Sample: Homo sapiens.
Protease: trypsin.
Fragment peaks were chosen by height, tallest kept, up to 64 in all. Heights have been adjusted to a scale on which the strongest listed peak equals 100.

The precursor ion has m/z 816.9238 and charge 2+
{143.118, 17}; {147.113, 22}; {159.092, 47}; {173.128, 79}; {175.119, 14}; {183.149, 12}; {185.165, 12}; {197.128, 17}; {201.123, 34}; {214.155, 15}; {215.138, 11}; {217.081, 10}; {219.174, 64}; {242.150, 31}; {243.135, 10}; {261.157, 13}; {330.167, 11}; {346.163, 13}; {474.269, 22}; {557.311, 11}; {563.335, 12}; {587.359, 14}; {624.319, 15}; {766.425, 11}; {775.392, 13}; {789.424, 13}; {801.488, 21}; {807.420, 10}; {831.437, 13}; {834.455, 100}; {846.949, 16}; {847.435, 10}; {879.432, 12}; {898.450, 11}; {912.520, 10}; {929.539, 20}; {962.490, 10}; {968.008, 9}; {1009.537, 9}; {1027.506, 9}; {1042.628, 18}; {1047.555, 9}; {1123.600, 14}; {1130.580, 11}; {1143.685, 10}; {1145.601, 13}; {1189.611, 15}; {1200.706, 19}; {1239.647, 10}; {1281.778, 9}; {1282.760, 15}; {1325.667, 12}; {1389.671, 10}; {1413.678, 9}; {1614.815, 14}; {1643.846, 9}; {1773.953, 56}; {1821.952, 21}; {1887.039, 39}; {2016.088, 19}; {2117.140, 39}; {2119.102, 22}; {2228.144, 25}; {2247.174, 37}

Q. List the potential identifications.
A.
  MDWGTLQTILGGVNK (99%)

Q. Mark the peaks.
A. 159.092 immonium W | 474.269 y5 | 147.113 y1 | 801.488 y8 | 929.539 y9 | 1200.706 y12 | 1042.628 y10 | 587.359 y6 | 261.157 y2 | 563.335 y11-H2O 2+ | 1143.685 y11 | 912.520 y9-NH3

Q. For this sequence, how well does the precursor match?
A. Referenced to the computed m/z of 816.9243, the error is -0.7 ppm.

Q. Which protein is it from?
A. Gap junction beta-2 protein (GJB2, P29033), residues 1 to 15.

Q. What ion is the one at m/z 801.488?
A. m/z 801.488 is identified as y8, representing the last 8 residues (TILGGVNK), charge 1+.

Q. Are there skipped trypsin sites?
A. No.